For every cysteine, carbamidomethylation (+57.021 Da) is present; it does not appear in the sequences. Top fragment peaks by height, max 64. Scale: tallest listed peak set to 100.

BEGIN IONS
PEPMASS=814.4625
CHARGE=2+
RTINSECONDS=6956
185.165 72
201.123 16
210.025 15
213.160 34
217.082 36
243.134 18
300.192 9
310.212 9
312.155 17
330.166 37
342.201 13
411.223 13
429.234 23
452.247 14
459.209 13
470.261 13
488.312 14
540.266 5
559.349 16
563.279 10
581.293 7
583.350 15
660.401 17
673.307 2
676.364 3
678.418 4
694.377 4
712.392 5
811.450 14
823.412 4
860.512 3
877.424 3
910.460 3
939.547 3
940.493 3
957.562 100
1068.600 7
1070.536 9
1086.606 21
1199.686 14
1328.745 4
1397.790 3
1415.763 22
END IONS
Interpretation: VISELEPSLTALLDK
Probability correct: 99%
Mods: none
Elemental formula: C73H126N16O25
Mass error: +1.5 ppm
Explained intensity: 83%
Bond coverage: 9 of 14
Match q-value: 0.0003
Protein's organism: Salmo salar
Observed mass: 1626.910 Da
Order not shown by the fragments: V1-I2, S8-L9, L12-K15
Fragment matches: 185.165 a2 | 201.123 IS internal | 213.160 b2 | 217.082 SE internal | 243.134 EL internal | 300.192 b3 | 312.155 ISE-H2O internal | 330.166 ISE internal | 342.201 LLD internal | 411.223 b4-H2O | 429.234 b4 | 459.209 SELE internal | 470.261 PSLTA internal | 488.312 y4 | 559.349 y5 | 583.350 PSLTAL internal | 660.401 y6 | 860.512 y8 | 939.547 y9-H2O | 957.562 y9 | 1068.600 y10-H2O | 1086.606 y10 | 1199.686 y11 | 1328.745 y12 | 1415.763 y13

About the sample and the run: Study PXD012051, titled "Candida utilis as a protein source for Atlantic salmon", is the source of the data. The sample originates from Salmo salar. Sample conditions: material: blood plasma. The proteins were cleaved with trypsin. For these measurements the instrument was Q Exactive.